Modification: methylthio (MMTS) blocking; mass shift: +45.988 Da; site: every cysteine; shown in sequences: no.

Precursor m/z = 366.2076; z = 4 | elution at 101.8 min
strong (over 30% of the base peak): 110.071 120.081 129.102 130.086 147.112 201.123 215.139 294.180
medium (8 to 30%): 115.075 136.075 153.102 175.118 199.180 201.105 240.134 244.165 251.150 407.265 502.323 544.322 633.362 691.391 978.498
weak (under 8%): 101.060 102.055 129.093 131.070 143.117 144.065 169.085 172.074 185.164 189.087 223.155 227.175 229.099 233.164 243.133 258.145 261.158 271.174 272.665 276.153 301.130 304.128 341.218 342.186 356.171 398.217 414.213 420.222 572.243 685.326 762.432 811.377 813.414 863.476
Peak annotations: 120.081 is Imm-F; 129.102 is y1-H2O; 110.071 is Imm-H; 147.112 is y1; 215.139 is internal LE-CO; 294.180 is y2; 130.086 is y1-NH3; 199.180 is a2; 407.265 is y3; 544.322 is y4; 978.498 is y8; 691.391 is y5; 251.150 is internal HL; 240.134 is internal EK-H2O; 102.055 is Imm-E; 227.175 is b2; 272.665 is y4²⁺; 863.476 is y7; 243.133 is internal LE; 398.217 is internal FHL; 762.432 is y6; 356.171 is internal AFH; 258.145 is internal EK; 342.186 is b6-NH3²⁺; 223.155 is internal HL-CO; 233.164 is internal LF-CO; 261.158 is internal LF
First choice: ILEKDTAFHLFK 0.99
Elemental formula: C70H108N16O18
Monoisotopic mass: 1460.8028 Da
Taxon: Saccharomyces cerevisiae
Observed mass: 1460.801 Da

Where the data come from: Sampled organism(s): Saccharomyces cerevisiae. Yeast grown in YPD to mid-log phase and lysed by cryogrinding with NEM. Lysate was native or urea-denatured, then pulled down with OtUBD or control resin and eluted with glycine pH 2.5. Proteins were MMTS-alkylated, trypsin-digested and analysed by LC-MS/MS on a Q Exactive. Sample details: material: whole cell lysate, affinity pulldown eluate; medium: YPD; time: mid-exponential phase. Peptides were produced with trypsin as the protease. Acquisition instrument: Q Exactive.